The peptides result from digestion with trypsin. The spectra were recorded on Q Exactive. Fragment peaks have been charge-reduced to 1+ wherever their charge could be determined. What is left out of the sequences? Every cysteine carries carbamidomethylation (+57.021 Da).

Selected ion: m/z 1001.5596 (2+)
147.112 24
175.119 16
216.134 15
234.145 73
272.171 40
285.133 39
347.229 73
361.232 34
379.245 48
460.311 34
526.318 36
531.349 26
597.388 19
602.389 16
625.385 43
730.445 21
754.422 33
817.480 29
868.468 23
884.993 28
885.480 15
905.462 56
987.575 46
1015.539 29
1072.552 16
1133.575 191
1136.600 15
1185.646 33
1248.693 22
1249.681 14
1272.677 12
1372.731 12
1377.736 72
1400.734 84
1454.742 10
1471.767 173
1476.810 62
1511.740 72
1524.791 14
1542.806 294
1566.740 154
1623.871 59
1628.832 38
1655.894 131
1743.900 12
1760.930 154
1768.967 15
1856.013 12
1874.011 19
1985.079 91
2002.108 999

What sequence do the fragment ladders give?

The precursor has m/z 1001.5596 and charge 2+, which gives a neutral mass of 2001.105 Da.

Reading from the C-terminal end, the y series starts at water plus a proton (19.018):
y1 147.112: +128.094 = K
y2 234.145: +87.033 = S
y3 347.229: +113.084 = L/I
y4 460.311: +113.082 = L/I
y5 531.349: +71.038 = A
y6 602.389: +71.040 = A
y? 730.445: +128.056 = a gap (could be Q, or A + G, in either order)
y? 817.480: +87.035 = S
y? 987.575: +170.095 = a gap (could be A + V, or G + L/I, in either order)
y? 1248.693: +261.118 = a gap (could be F + N, in either order)
y? 1377.736: +129.043 = E
y? 1476.810: +99.074 = V
y? 1623.871: +147.061 = F
y? 1760.930: +137.059 = H
y? 1874.011: +113.081 = L/I
Between the last y ion and the whole peptide (MH+): 128.10 = K

Beginning at a proton (1.007), read the b ions from the N-terminus:
b? 379.245: +378.238 = an open gap
b? 526.318: +147.073 = F
b? 625.385: +99.067 = V
b? 754.422: +129.037 = E
b? 868.468: +114.046 = N
b? 1015.539: +147.071 = F
b? 1072.552: +57.013 = G
b? 1185.646: +113.094 = L/I
b? 1272.677: +87.031 = S
b? 1400.734: +128.057 = a gap (could be Q, or A + G, in either order)
b? 1471.767: +71.033 = A
b? 1542.806: +71.039 = A
b? 1655.894: +113.088 = L/I
b? 1768.967: +113.073 = L/I
b? 1856.013: +87.046 = S
The gap from the last b ion to the whole peptide (MH+, less water) is 128.09, which corresponds to K

The steps fix KLHFVENFGLS<128.057>AALLSK, where a mass stands for residues that they leave open. Mass does not tell L from I, so L stands for either.

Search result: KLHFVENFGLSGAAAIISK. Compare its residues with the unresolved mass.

GA accounts for the 128.057 gap (calc. 128.059).
Total: 2001.105 Da calculated, 2001.105 Da from the precursor.

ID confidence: 0.99
Ions assigned:
| m/z | ion |
|---|---|
| 147.112 | y1 |
| 234.145 | y2 |
| 347.229 | y3 |
| 460.311 | y4 |
| 531.349 | y5 |
| 602.389 | y6 |
| 730.445 | y8 |
| 817.480 | y9 |
| 987.575 | y11 |
| 1248.693 | y13 |
| 1377.736 | y14 |
| 1476.810 | y15 |
| 1623.871 | y16 |
| 1760.930 | y17 |
| 1874.011 | y18 |
| 379.245 | b3 |
| 526.318 | b4 |
| 625.385 | b5 |
| 754.422 | b6 |
| 868.468 | b7 |
| 1015.539 | b8 |
| 1072.552 | b9 |
| 1185.646 | b10 |
| 1272.677 | b11 |
| 1400.734 | b13 |
| 1471.767 | b14 |
| 1542.806 | b15 |
| 1655.894 | b16 |
| 1768.967 | b17 |
| 884.993 | b17++ |
| 1856.013 | b18 |
| 216.134 | y2-H2O |
| 1743.900 | y17-NH3 |
| 361.232 | b3-H2O |
| 1454.742 | b14-NH3 |
| 1524.791 | b15-H2O |
| 597.388 | a5 |
| 1372.731 | a13 |
| 2002.108 | precursor |
| 285.133 | int(HF) |